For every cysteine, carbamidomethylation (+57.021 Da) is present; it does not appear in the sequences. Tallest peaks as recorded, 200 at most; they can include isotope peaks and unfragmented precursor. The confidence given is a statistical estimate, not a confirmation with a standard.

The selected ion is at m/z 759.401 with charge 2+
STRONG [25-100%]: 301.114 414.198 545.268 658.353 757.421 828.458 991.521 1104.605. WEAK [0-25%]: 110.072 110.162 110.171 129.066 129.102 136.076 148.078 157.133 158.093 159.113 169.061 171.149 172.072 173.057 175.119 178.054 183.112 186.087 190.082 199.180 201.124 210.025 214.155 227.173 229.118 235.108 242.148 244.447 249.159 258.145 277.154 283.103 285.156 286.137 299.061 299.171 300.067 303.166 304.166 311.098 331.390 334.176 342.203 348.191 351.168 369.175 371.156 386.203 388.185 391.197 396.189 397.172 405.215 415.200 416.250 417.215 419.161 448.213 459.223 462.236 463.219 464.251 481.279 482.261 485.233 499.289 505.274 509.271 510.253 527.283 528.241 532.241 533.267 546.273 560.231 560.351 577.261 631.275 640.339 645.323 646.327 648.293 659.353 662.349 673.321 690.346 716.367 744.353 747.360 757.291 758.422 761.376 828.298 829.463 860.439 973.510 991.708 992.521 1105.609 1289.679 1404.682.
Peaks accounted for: 175.119 y1 +R, 391.197 y3 +SE, 448.213 y4 +G, 545.268 y5 +P, 658.353 y6 +L, 757.421 y7 +V, 828.458 y8 +A, 991.521 y9 +Y, 1104.605 y10 +L, 1289.679 y12 +GQ, 229.118 b2 +LD, 286.137 b3 +G, 414.198 b4 +Q, 527.283 b5 +L, 690.346 b6 +Y, 761.376 b7 +A, 158.093 y1-NH3, 528.241 y5-NH3, 640.339 y6-H2O, 973.510 y9-H2O, 396.189 b4-H2O, 397.172 b4-NH3, 509.271 b5-H2O, 510.253 b5-NH3, 673.321 b6-NH3, 744.353 b7-NH3, 201.124 a2, 258.145 a3, 386.203 a4, 499.289 a5, 662.349 a6, 173.057 internal-DG, 186.087 internal-GQ, 214.155 internal-QL-CO, 235.108 internal-YA, 242.148 internal-QL, 249.159 internal-LY-CO, 277.154 internal-LY, 299.171 internal-GQL, 301.114 internal-DGQ, 334.176 internal-YAV, 348.191 internal-LYA, 371.156 internal-PGSE, 405.215 internal-QLY, 462.236 internal-GQLY, 136.076 Y immonium, 415.200 b4 13C, 546.273 y5 13C, 659.353 y6 13C, 758.422 y7 13C, 829.463 y8 13C, 992.521 y9 13C, 1105.609 y10 13C
Top candidate: LDGQLYAVLPGSER, very strong
PTMs: none
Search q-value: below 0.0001
Precursor neutral mass: 1516.787 Da
Order not fixed by the main ion series: L1-D2, S12-E13

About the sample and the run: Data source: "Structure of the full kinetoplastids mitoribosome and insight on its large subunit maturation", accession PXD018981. Species listed for the study: Leishmania tarentolae and Trypanosoma cruzi cruzi. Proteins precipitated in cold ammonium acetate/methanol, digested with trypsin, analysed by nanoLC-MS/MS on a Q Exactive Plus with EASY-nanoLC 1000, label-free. The digest was prepared with trypsin. The technique used to fragment the peptides was HCD.